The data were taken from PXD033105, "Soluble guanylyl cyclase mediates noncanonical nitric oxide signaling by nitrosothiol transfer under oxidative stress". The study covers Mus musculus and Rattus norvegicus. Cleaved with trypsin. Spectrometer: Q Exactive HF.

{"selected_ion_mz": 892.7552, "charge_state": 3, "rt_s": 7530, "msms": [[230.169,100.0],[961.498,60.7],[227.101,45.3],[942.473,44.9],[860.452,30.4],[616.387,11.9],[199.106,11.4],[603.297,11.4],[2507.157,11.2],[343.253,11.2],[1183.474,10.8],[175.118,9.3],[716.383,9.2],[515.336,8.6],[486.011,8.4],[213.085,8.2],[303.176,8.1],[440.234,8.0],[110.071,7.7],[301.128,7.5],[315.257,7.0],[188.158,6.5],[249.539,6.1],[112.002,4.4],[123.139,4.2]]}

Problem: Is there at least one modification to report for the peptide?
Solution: Yes, the peptide bears a TMT 6/10/11-plex tag on the N-terminus and oxidation on M14.

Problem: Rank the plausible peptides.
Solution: [TMT6plex]-ITATEDTPEVEGDM[Oxidation]PELYHQR (confidence 99%)

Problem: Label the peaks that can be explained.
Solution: 110.071 = imm H, 175.118 = y1, 199.106 = internal-TP, 227.101 = internal-PE, 230.169 = whole tag, 301.128 = internal-YH, 303.176 = y2, 315.257 = a1, 343.253 = b1, 440.234 = y3, 515.336 = b3, 603.297 = y4, 616.387 = b4, 716.383 = y5, 860.452 = b6, 942.473 = y7, 961.498 = b7

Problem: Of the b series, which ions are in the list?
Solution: b1, b3, b4, b6 and b7.